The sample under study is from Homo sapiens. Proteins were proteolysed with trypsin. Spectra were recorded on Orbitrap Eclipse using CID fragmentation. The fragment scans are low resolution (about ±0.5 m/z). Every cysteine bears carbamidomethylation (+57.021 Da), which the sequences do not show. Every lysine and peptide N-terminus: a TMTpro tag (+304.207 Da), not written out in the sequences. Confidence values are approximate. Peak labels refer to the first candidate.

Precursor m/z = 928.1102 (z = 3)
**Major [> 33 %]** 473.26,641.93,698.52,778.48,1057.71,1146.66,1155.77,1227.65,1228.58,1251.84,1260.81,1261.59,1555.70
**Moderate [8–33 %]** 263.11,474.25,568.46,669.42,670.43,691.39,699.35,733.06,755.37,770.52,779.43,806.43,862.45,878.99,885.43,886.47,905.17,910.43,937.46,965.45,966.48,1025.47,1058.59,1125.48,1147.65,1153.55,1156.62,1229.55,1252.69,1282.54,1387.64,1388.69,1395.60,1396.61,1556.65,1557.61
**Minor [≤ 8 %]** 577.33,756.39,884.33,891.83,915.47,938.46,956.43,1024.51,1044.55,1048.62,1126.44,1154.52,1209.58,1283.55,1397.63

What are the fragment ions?
263.11 [y2], 473.26 [y4], 669.42 [y6], 770.52 [y7], 885.43 [y8], 956.43 [y9], 1227.65 [y12], 1387.64 [y13], 691.39 [b4], 806.43 [b5], 937.46 [b6], 1024.51 [b7], 1153.55 [b8], 577.33 [b8^2], 1282.54 [b9], 641.93 [b9^2], 1395.60 [b10], 698.52 [b10^2], 1555.70 [b11], 778.48 [b11^2], 1057.71 [b17^2], 1155.77 [b19^2], 1260.81 [b21^2], 1025.47 [y10-18], 1209.58 [y12-18], 905.17 [b14-18^2], 1048.62 [b17-18^2], 1146.66 [b19-18^2], 1251.84 [b21-18^2], 474.25 [y4 iso1], 670.43 [y6 iso1], 886.47 [y8 iso1], 1154.52 [b8 iso1], 1228.58 [y12 iso1], 1283.55 [b9 iso1], 1388.69 [y13 iso1], 1396.61 [b10 iso1], 1556.65 [b11 iso1]

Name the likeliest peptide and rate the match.
DSLADMSEELCPSSADTPVPLPF
ID confidence: 99%
Not ruled out: n/a

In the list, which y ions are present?
y2, y4, y6, y7, y8, y9, y12 and y13.

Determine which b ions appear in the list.
b4, b5, b6, b7, b8, b9, b10, b11, b17, b19 and b21.